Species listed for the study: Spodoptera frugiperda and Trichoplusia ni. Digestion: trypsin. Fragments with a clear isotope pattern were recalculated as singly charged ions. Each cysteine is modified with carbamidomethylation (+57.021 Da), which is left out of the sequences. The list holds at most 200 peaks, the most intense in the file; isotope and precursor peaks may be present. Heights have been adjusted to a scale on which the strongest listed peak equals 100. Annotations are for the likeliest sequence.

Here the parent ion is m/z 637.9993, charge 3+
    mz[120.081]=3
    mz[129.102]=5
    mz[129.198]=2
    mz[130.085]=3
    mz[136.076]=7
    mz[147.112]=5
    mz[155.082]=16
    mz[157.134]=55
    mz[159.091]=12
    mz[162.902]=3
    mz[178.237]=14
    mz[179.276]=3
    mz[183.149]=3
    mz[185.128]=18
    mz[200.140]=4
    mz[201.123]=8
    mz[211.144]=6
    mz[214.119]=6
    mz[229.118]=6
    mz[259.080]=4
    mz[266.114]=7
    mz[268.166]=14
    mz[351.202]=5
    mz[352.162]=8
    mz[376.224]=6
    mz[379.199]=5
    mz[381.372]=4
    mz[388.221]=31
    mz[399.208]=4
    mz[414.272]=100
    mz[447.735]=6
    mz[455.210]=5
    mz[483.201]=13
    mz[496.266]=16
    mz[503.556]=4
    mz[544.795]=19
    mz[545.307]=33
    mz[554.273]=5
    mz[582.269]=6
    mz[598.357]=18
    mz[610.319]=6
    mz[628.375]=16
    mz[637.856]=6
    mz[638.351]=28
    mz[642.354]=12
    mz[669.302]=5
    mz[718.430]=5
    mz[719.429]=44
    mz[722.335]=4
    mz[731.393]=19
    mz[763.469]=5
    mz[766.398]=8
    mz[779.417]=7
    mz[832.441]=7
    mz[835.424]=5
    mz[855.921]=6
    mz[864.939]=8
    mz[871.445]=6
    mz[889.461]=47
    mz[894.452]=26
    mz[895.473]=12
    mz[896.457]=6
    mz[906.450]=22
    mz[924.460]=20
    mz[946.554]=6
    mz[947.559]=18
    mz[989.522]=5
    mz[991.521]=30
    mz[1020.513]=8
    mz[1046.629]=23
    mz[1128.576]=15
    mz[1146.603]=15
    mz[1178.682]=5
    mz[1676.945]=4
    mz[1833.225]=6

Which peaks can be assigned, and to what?
129.102	y1-H2O+
130.085	y1-NH3+
147.112	y1+
155.082	internal PG
157.134	a2+
159.091	imm(W)
185.128	b2+
268.166	internal PGI
352.162	internal VDH
399.208	internal MPGI
414.272	y4+
483.201	internal MVDH
545.307	y5+
731.393	y6+
766.398	b7+
832.441	y7+
835.424	b8-H2O+
855.921	y16-NH3++
871.445	y8-H2O+
889.461	y8+
906.450	b9-H2O+
924.460	b9+
1128.576	y11-H2O+
1146.603	y11+

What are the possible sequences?
ALMVDHVSAVGTWMPGIK
Probability: 99%

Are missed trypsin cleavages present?
No, none.

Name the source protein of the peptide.
Steroid receptor RNA activator 1 (LOC118262288, A0A9R0EFC4, Spodoptera frugiperda), residues 164 to 181 (not unique: other genes encoding it, 1).

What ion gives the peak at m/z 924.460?
Ion: b9+. m/z: 924.460. Corresponds to the first 9 residues (ALMVDHVSA), charge 1+.